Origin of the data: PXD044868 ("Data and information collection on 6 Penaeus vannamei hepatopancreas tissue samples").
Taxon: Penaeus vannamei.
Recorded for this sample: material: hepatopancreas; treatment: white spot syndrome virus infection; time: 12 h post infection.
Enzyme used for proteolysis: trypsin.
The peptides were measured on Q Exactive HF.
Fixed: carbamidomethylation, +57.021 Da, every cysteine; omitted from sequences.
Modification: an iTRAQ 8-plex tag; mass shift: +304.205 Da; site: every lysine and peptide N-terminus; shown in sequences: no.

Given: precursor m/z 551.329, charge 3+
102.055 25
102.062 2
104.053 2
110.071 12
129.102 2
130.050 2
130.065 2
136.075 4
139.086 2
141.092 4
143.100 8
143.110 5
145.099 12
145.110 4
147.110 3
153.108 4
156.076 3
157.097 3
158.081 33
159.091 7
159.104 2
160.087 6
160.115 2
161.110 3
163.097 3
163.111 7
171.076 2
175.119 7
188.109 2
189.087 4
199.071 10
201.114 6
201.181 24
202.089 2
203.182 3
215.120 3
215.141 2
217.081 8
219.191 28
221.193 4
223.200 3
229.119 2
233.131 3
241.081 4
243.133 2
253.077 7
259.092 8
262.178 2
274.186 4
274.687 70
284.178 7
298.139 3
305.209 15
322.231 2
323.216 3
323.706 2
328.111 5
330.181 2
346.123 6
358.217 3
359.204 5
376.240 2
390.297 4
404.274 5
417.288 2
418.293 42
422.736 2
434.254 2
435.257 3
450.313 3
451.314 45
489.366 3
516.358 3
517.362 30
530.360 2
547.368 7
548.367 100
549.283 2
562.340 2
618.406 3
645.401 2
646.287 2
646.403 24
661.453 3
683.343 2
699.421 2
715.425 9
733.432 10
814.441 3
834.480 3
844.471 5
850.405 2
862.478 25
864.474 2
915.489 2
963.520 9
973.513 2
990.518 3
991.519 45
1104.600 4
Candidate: LVESEELPK - high
PTMs: only the fixed ones
Elemental formula: C60[13C]14H126N16[15N]2O23
Theoretical neutral mass: 1650.9654 Da
Bond coverage: 8 of 8
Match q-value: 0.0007
Neutral mass: 1650.965 Da
Peak annotations: y2 = 548.367, y2++ = 274.687, b6 = 991.519, y1 = 451.314, b1 = 418.293, b2 = 517.362, b5 = 862.478, immonium E = 102.055, b3 = 646.403, cleaved tag = 305.209, b4 = 733.432, internal ES-H2O = 199.071, b4-H2O = 715.425, a6 = 963.520, internal ES = 217.081, internal EE = 259.092, internal ESE = 346.123, internal ESE-H2O = 328.111, b5-H2O = 844.471, internal EE-H2O = 241.081, a1 = 390.297, internal ES-CO = 189.087, b7 = 1104.600, y3 = 661.453, a5 = 834.480, a2 = 489.366, a3 = 618.406, y2-H2O = 530.360, b6-H2O = 973.513, internal EL = 243.133, internal VE = 229.119